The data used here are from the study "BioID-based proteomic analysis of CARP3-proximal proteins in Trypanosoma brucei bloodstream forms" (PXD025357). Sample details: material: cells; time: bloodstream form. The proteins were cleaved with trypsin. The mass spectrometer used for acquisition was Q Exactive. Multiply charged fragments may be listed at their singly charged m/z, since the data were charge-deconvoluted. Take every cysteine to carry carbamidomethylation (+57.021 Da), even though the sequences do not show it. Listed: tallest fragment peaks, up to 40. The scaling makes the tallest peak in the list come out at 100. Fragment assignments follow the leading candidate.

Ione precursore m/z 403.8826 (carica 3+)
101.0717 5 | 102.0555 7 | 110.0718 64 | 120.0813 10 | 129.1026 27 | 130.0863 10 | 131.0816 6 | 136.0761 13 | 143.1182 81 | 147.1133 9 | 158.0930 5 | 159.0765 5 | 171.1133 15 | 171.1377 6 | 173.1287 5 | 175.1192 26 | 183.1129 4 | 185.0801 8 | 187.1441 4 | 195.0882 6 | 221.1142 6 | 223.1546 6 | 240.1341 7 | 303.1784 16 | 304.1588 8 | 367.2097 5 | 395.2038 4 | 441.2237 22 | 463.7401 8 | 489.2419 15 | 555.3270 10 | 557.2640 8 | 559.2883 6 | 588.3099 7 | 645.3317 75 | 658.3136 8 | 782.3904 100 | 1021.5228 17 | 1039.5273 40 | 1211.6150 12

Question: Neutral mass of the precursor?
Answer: The value is 1208.626 Da, the product of (m/z − 1.00728) and 3.

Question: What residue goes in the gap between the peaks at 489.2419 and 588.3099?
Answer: Here the gap is 99.0680, a match for valine (V) with its residue mass of 99.0684.

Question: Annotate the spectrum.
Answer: [(175.1192, "y(1)"), (303.1784, "y(2)"), (489.2419, "y(4)"), (588.3099, "y(5)"), (645.3317, "y(6)"), (782.3904, "y(7)"), (1039.5273, "y(10)"), (171.1133, "b(2)"), (158.0930, "y(1)-17"), (1021.5228, "y(10)-18"), (143.1182, "a(2)"), (131.0816, "int. GT-28"), (159.0765, "int. GT"), (195.0882, "int. HG"), (395.2038, "int. GTVH"), (101.0717, "Q immonium"), (102.0555, "E immonium"), (110.0718, "H immonium")]

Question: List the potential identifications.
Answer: AVGTVHGVGEQR (confident)

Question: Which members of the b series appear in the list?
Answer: b2.